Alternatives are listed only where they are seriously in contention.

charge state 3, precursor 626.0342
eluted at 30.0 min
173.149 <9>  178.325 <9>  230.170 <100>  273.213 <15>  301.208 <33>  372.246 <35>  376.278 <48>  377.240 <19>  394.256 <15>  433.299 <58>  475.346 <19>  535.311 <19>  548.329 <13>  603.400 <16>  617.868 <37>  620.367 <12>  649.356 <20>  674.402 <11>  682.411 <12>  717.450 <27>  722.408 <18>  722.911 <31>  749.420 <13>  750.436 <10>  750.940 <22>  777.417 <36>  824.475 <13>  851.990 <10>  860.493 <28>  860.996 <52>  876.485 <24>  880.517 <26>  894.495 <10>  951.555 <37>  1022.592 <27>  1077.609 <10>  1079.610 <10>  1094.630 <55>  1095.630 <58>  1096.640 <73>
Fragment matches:
intact tag 230.170
y1+ 376.278
b1+ 377.240
y2+ 433.299
y3+ 548.329
p-NH3+++ 620.367
b9++ 722.408
y10++ 750.436
Matches:
1. (tmt)-FHGTVK(tmt)AEN(deam)GK(tmt) [65%]
Measured neutral mass: 1875.081 Da

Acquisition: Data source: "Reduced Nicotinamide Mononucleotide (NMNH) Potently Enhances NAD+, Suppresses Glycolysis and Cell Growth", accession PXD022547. The sample was taken from Homo sapiens. Sample details: material: cultured cells. Proteolysis was carried out with trypsin. Instrument: Orbitrap Fusion Lumos, HCD.